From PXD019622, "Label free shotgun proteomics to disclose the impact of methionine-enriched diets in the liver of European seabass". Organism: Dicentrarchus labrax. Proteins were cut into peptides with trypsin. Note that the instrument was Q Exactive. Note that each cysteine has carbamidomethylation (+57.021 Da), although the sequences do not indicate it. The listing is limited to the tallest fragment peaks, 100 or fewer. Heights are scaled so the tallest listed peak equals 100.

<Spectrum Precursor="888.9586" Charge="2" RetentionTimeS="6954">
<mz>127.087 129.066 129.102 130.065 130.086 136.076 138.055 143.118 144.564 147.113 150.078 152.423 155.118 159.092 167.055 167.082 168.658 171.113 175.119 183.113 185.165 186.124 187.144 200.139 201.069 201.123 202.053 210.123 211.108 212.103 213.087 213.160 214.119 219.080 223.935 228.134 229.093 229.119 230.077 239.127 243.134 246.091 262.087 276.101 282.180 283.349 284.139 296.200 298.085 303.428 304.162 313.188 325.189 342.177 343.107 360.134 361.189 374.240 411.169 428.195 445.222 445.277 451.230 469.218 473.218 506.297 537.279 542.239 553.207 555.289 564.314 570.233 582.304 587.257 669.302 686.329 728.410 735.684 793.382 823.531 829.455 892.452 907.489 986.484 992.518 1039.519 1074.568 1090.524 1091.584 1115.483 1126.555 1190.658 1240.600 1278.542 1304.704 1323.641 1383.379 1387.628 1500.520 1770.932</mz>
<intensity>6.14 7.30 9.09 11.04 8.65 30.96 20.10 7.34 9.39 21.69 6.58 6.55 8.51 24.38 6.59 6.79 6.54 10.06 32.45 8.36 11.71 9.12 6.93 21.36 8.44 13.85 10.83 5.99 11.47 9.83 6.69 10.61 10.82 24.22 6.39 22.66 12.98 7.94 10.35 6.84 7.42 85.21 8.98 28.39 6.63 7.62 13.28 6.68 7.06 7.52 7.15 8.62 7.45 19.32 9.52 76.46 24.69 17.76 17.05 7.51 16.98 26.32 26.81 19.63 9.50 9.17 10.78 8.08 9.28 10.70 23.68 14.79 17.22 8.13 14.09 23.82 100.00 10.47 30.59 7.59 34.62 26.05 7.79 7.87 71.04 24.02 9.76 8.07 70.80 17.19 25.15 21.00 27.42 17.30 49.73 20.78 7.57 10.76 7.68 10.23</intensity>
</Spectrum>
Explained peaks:
- y1, 147.113
- y3, 374.240
- y4, 445.277
- y6, 728.410
- y7, 829.455
- y8, 992.518
- y9, 1091.584
- y10, 1190.658
- y11, 1304.704
- b2, 246.091
- b3, 360.134
- b4, 473.218
- b5, 587.257
- b6, 686.329
- y1-18, 129.102
- y1-17, 130.086
- y9-17, 1074.568
- b3-17, 343.107
- b5-17, 570.233
- b6-17, 669.302
- a4, 445.222
- int. NV-28, 186.124
- int. NI-28, 200.139
- int. NV, 214.119
- int. NI, 228.134
- int. NN, 229.093
- int. PW, 284.139
- int. NVV, 313.188
- int. NNI, 342.177
- int. PWAN, 469.218
- int. PWANL, 582.304
- imm(Y), 136.076
- imm(W), 159.092
Putative IDs:
* MNNINVVYTPWANLK, 0.99
Formula: C81H125N21O22S | Share of listed intensity explained: 53% | Bonds covered: 11 of 14 | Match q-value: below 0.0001 | Observed mass: 1775.903 Da | Order not fixed by the main ion series: M1-N2, P10-W11, N13-L14